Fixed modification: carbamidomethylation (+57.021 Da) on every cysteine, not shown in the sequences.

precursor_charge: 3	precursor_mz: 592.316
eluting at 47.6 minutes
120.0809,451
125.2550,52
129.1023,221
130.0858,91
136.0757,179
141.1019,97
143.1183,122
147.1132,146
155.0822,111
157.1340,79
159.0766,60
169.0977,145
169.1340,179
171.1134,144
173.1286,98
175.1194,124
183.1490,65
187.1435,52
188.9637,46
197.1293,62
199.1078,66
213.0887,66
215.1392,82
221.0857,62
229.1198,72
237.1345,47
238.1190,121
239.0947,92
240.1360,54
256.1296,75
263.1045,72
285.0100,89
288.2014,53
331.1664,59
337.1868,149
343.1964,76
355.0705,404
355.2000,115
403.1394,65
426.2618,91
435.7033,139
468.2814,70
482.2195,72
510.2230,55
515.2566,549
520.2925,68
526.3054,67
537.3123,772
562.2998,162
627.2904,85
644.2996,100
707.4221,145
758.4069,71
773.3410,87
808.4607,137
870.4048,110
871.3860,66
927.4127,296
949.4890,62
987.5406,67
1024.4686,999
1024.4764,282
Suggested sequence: VAIPASVLPGPEEPGGQ(+0.98)R (prob. 0.85) / another sequence or form (prob. 0.15)
Modifications: deamidation on Q17 | Formula: C78H127N21O26 | Monoisotopic mass: 1773.9261 Da | Share of listed intensity explained: 35% | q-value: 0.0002 | Protein: Nestin (NES, P48681) | Organism: Homo sapiens
Assigned peaks: 143.1183 a2 | 171.1134 b2 | 175.1194 y1 | 238.1190 int PAS-H2O | 256.1296 int PAS | 355.2000 int PASV | 435.7033 y8(2+) | 468.2814 int PASVL | 510.2230 int PGPEE | 515.2566 y5 | 644.2996 y6 | 773.3410 y7 | 870.4048 y8 | 927.4127 y9 | 1024.4686 y10

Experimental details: The specimen is from Homo sapiens. The sample: material: laser-microdissected glomeruli (FFPE kidney biopsy). Proteolysis was carried out with trypsin.